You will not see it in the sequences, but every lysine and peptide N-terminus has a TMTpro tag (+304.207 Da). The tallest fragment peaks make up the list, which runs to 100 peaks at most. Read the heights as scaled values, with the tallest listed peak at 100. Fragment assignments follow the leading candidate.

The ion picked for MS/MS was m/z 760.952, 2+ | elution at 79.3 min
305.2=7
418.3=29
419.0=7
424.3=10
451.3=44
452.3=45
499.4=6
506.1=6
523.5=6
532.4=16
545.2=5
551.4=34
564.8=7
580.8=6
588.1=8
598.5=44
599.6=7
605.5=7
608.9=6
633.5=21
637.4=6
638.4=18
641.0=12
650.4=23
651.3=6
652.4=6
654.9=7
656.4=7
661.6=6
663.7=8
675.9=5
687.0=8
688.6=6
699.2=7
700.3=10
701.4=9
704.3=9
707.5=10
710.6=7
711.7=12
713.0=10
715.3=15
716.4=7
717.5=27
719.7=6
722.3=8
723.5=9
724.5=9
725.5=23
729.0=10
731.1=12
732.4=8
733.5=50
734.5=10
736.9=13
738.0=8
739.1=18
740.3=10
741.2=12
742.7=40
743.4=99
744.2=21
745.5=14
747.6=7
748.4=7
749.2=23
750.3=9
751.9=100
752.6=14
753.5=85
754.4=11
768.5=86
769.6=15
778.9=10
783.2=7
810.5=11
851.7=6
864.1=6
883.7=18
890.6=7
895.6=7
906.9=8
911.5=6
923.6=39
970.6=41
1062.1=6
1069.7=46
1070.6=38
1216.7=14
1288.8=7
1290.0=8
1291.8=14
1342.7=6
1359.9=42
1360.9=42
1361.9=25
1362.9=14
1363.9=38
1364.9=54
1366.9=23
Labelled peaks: y1 = 451.3, y2 = 598.5, y4 = 768.5, y5 = 883.7, y6 = 970.6, y7 = 1069.7, b1 = 452.3, b2 = 551.4, b3 = 638.4, b4 = 753.5, b5 = 810.5, b6 = 923.6, a1 = 424.3, a2 = 523.5, a4 = 725.5, a6 = 895.6, precursor-H2O++ = 751.9, y2 13C = 599.6, b4 13C = 754.4, y4 13C = 769.6
Putative peptide: FVSDGIFK
ID confidence: 99%
Modified residues: only the fixed ones | Molecular formula: C60[13C]14H115N11[15N]4O18 | Theoretical neutral mass: 1519.8896 Da | Explained intensity: 38% | Cleavages seen: 7 of 7 | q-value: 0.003 | Observed mass: 1519.889 Da

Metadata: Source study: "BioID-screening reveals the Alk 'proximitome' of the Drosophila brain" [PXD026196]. The sample was taken from Drosophila melanogaster. Sample conditions: material: larval brain; extract: streptavidin pull-down of biotinylated proteins. Cleavage enzyme: trypsin. The fragmentation method was CID, and the measurements were made on Orbitrap Fusion Lumos. Fragment masses are of low resolution, good to about 0.5 m/z.